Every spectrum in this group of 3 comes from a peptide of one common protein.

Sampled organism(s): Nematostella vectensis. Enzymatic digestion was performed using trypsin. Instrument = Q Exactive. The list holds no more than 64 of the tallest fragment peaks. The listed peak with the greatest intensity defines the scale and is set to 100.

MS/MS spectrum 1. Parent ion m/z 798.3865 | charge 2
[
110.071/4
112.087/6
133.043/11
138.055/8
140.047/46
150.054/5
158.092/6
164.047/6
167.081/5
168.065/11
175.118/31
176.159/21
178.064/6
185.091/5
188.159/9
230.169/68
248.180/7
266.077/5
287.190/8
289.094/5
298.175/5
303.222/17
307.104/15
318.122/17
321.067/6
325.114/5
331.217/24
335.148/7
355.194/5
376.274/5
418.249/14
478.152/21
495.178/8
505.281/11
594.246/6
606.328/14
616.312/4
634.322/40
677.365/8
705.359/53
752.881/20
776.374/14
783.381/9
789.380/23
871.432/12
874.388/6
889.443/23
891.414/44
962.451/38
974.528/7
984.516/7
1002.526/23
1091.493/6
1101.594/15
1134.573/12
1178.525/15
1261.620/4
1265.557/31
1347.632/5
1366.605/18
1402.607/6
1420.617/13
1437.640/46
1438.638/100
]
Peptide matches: {"(+229.16)-TSSEAPSIVC(+57.02)C(+57.02)R": "high"}
Labelled peaks:
112.087: immonium R-NH3
133.043: immonium C(cam)
158.092: y1-NH3
167.081: int PS-H2O
175.118: y1
185.091: int PS
230.169: intact tag
298.175: int PSI
303.222: a1
318.122: y2-NH3
321.067: int C(+57.02)C(+57.02)
331.217: b1
335.148: y2
418.249: b2
478.152: y3-NH3
495.178: y3
505.281: b3
594.246: y4
606.328: a4
616.312: b4-H2O
634.322: b4
677.365: a5
705.359: b5
789.380: precursor-H2O 2+
871.432: b7-H2O
874.388: y7-NH3
889.443: b7
891.414: y7
962.451: y8
974.528: a8
984.516: b8-H2O
1002.526: b8
1091.493: y9
1101.594: b9
1178.525: y10
1261.620: b10
1265.557: y11

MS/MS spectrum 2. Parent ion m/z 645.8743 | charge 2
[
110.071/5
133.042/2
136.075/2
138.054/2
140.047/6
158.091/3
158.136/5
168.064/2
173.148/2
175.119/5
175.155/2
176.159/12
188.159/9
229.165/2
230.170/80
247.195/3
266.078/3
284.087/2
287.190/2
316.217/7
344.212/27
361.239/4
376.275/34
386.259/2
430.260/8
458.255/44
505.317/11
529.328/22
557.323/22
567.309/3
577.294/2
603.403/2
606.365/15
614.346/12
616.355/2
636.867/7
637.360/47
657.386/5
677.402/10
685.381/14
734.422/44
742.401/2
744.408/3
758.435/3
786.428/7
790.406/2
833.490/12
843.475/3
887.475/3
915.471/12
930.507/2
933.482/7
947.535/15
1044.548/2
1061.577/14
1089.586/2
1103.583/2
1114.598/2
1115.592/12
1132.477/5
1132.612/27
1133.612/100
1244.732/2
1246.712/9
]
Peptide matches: {"(+229.16)-NNVGATEK(+229.16)": "high"}
Labelled peaks:
230.170: intact tag
316.217: a1
344.212: b1
376.275: y1
430.260: a2
458.255: b2
505.317: y2
529.328: a3
557.323: b3
606.365: y3
614.346: b4
636.867: precursor-H2O 2+
637.360: precursor-NH3 2+
657.386: a5
677.402: y4
685.381: b5
734.422: y5
758.435: a6
786.428: b6
833.490: y6
887.475: a7
915.471: b7
930.507: y7-NH3
947.535: y7

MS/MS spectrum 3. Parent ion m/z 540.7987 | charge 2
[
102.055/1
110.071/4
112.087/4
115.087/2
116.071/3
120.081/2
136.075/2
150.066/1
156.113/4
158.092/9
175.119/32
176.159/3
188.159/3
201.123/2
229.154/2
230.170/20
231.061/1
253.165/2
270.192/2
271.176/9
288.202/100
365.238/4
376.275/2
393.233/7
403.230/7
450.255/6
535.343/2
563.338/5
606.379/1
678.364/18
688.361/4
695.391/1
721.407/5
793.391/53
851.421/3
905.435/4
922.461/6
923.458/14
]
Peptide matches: {"(+229.16)-YGLDDLR": "high"}
Labelled peaks:
112.087: immonium R-NH3
136.075: immonium Y
158.092: y1-NH3
175.119: y1
230.170: intact tag
231.061: int DD
270.192: y2-H2O
271.176: y2-NH3
288.202: y2
365.238: a1
393.233: b1
403.230: y3
450.255: b2
535.343: a3
563.338: b3
678.364: b4
688.361: y6
793.391: b5

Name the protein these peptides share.
E3 ubiquitin-protein ligase UBR4 (NEMVEDRAFT_v1g183554, A7RYW5).